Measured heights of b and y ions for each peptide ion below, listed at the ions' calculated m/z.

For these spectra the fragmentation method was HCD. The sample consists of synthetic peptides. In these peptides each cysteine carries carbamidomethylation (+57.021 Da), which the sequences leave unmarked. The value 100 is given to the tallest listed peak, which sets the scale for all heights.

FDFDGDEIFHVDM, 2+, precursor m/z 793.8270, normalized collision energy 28
  150.058 <7> "y1"
  263.103 <100> "b2"
  265.085 <11> "y2"
  364.154 <6> "y3"
  410.171 <14> "b3"
  501.213 <30> "y4"
  525.198 <16> "b4"
  648.281 <31> "y5"
  662.779 <18> "y11 2+"
  697.246 <4> "b6"
  719.302 <6> "b12 2+"
  761.365 <17> "y6"
  826.289 <6> "b7"
  890.408 <13> "y7"
  939.373 <4> "b8"
  1005.435 <12> "y8"
  1062.456 <51> "y9"
  1177.483 <45> "y10"
  1223.500 <4> "b10"
  1322.569 <4> "b11"
  1324.551 <31> "y11"
  1439.578 <13> "y12"

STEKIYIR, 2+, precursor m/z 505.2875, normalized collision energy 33
  175.119 <25> "y1"
  189.087 <17> "b2"
  288.203 <12> "y2"
  318.130 <3> "b3"
  346.726 <15> "y5 2+"
  411.248 <8> "y6 2+"
  446.225 <3> "b4"
  451.266 <69> "y3"
  461.771 <21> "y7 2+"
  559.309 <9> "b5"
  564.350 <100> "y4"
  692.445 <69> "y5"
  722.372 <4> "b6"
  821.488 <60> "y6"
  922.536 <2> "y7"

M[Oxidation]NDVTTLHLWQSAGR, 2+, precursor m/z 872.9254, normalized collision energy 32
  175.119 <11> "y1"
  232.140 <11> "y2"
  262.086 <30> "b2"
  377.113 <42> "b3"
  390.210 <23> "y4"
  476.181 <11> "b4"
  477.749 <11> "y8 2+"
  518.268 <27> "y5"
  635.339 <19> "y11 2+"
  684.873 <11> "y12 2+"
  704.347 <62> "y6"
  817.432 <47> "y7"
  954.490 <100> "y8"
  1067.574 <28> "y9"
  1168.622 <31> "y10"
  1269.670 <56> "y11"
  1483.765 <15> "y13"

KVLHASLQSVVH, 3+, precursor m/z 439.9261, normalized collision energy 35
  156.077 <100> "y1"
  239.660 <13> "b4 2+"
  255.145 <34> "y2"
  275.179 <4> "b5 2+"
  318.695 <8> "b6 2+"
  341.255 <3> "b3"
  354.214 <5> "y3"
  375.237 <4> "b7 2+"
  439.266 <3> "b8 2+"
  441.246 <18> "y4"
  478.314 <12> "b4"
  482.782 <2> "b9 2+"
  489.262 <7> "y9 2+"
  532.317 <3> "b10 2+"
  545.804 <1> "y10 2+"
  549.351 <3> "b5"
  569.304 <7> "y5"
  636.383 <6> "b6"
  682.388 <3> "y6"
  749.467 <3> "b7"
  769.420 <4> "y7"
  840.457 <4> "y8"
  964.557 <2> "b9"